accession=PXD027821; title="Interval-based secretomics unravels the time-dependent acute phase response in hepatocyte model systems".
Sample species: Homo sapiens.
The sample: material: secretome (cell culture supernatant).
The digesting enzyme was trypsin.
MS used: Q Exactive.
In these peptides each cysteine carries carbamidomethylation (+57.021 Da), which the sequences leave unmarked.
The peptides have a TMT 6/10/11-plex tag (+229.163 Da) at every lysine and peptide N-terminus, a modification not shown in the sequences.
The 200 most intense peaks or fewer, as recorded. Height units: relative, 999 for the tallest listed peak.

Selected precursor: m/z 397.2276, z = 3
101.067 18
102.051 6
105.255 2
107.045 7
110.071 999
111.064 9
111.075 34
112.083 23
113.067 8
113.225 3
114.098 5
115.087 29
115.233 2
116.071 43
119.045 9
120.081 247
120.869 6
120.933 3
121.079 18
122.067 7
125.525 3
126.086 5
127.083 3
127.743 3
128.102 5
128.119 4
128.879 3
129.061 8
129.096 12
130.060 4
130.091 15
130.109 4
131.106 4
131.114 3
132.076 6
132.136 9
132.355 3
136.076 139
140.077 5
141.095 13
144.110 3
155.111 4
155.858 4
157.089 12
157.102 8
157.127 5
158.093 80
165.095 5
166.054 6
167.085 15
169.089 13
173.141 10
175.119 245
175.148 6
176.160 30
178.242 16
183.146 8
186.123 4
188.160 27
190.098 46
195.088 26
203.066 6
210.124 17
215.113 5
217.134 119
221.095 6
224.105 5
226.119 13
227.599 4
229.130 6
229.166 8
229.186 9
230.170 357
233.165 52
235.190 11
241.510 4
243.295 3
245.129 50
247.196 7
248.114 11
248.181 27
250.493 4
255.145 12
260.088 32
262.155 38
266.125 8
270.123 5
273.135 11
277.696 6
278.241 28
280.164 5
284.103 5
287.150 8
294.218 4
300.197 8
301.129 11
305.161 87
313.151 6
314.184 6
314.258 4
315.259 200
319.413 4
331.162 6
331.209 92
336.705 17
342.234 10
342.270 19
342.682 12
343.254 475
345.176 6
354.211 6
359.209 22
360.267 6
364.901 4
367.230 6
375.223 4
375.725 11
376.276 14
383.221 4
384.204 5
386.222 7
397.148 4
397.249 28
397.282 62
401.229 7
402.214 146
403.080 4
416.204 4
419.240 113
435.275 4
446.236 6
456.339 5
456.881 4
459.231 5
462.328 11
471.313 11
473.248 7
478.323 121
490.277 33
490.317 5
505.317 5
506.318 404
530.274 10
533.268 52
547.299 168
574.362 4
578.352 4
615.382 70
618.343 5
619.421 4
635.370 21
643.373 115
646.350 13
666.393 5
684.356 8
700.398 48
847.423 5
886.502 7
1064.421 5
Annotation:
- imm. H, 110.071
- imm. H isotope, 111.075
- imm. F, 120.081
- imm. Y, 136.076
- y1-NH3, 158.093
- y1, 175.119
- int. HG, 195.088
- y3^2, 210.124
- int. PF-CO, 217.134
- int. GAP, 226.119
- whole tag, 230.170
- int. PF, 245.129
- int. HGA, 266.125
- int. YH-CO, 273.135
- int. YH, 301.129
- y2-NH3, 305.161
- a1, 315.259
- y6^2, 342.682
- b1, 343.254
- b5^2, 386.222
- y3-H2O, 401.229
- y3-NH3, 402.214
- y3, 419.240
- y4-NH3, 473.248
- a2, 478.323
- y4, 490.277
- b2, 506.318
- y5-NH3, 530.274
- y5, 547.299
- a3, 615.382
- b3, 643.373
- y6, 684.356
- b4, 700.398
- y7, 847.423
Peptide: LYHGAPFR
How sure: confident, 99%
Next best: -
Modifications: only the fixed ones | Elemental formula: C54[13C]4H85N14[15N]O12 | Calculated monoisotopic mass: 1188.6607 Da | Precursor mass error: +0.3 ppm | Intensity explained: 76% | Bond coverage: 6 of 7 | Protein match: Guanidino acid hydrolase, mitochondrial (AGMAT, Q9BSE5) | Residues: 199-206 | Organism: Homo sapiens | Neutral mass: 1188.661 Da | Order not shown by the fragments: P6-F7